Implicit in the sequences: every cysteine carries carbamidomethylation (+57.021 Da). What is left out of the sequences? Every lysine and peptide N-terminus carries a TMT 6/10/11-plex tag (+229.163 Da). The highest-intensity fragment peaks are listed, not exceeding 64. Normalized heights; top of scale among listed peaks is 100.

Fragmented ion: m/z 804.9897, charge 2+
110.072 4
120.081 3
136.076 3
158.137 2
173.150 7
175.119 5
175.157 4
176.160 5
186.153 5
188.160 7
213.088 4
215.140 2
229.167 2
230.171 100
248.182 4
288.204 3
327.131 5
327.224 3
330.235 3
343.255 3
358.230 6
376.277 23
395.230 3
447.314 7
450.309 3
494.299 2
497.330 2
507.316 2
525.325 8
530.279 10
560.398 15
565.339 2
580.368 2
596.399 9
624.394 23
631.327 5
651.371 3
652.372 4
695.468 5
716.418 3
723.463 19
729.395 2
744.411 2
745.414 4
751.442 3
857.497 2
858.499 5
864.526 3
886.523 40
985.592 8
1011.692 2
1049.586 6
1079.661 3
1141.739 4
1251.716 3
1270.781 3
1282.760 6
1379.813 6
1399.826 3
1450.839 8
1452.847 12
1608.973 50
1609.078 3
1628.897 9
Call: PPTVVPGGDLAK (prob. 0.99)
Modifications: only the fixed ones; Molecular formula: C68[13C]8H127N15[15N]2O20; Monoisotopic mass: 1607.9652 Da; Explained intensity: 65%; Bond coverage: 7 of 11; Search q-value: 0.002; Observed mass: 1607.965 Da; Termini: one end was not made by the enzyme; Residues whose order the peaks leave open: P2-T3, P6-D9
Ion assignments: 230.171: whole tag | 1608.973: precursor | 886.523: y7 | 624.394: b4 | 376.277: y1 | 723.463: b5 | 560.398: y3 | 596.399: a4 | 525.325: b3 | 985.592: y8 | 447.314: y2 | 1049.586: b9 | 1282.760: y11 | 695.468: a5 | 327.131: int(PGGD) | 327.224: b1 | 497.330: a3 | 507.316: b3-H2O | 494.299: int(PTVVP)

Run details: Organism: Homo sapiens. Sample conditions: strain: iPSC line with NKX2-1 GFP and SFTPC tdTomato reporters; material: iPSC-derived alveolar epithelial type 2 cells; genotype: doxycycline-inducible KRAS G12D in AAVS1; extract: whole proteome; tmt mix: doxycycline vs vehicle. The proteins had been digested by trypsin. Acquisition was done on Q Exactive HF-X. Processing: isotope clusters collapsed and converted to charge 1; other peaks left as measured.